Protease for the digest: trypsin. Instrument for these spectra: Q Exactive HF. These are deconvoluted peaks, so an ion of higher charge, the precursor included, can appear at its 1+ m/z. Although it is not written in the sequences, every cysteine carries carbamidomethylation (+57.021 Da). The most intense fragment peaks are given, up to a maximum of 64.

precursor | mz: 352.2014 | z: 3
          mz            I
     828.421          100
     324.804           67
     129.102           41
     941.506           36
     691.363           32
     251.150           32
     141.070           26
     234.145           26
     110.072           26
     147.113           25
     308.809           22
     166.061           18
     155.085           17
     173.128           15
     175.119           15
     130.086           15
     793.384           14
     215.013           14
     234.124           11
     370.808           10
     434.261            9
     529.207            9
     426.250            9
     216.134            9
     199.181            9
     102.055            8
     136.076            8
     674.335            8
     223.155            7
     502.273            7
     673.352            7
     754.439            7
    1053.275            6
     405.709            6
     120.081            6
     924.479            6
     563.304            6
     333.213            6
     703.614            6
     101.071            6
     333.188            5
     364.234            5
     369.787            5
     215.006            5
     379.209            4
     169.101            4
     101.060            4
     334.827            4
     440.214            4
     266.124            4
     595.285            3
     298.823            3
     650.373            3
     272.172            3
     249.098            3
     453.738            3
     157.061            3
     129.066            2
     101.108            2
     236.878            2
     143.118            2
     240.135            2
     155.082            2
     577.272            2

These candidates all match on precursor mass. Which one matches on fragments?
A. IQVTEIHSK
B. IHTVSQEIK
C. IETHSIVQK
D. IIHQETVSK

IIHQETVSK, candidate D. For the b and y ions, the match counts are 3 for A, 3 for B, 2 for C and 9 for D.

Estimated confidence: 99%
Fragment matches: 828.421 -> y7, 129.102 -> y1-18, 941.506 -> y8, 691.363 -> y6, 251.150 -> internal IH, 234.145 -> y2, 110.072 -> immonium H, 147.113 -> y1, 130.086 -> y1-17, 434.261 -> y4, 216.134 -> y2-18, 199.181 -> a2, 102.055 -> immonium E, 674.335 -> y6-17, 223.155 -> internal IH-28, 673.352 -> y6-18, 405.709 -> y7-18^2, 924.479 -> y8-17, 563.304 -> y5, 333.213 -> y3, 101.071 -> immonium Q, 364.234 -> b3, 379.209 -> internal IHQ, 266.124 -> internal HQ, 101.108 -> immonium K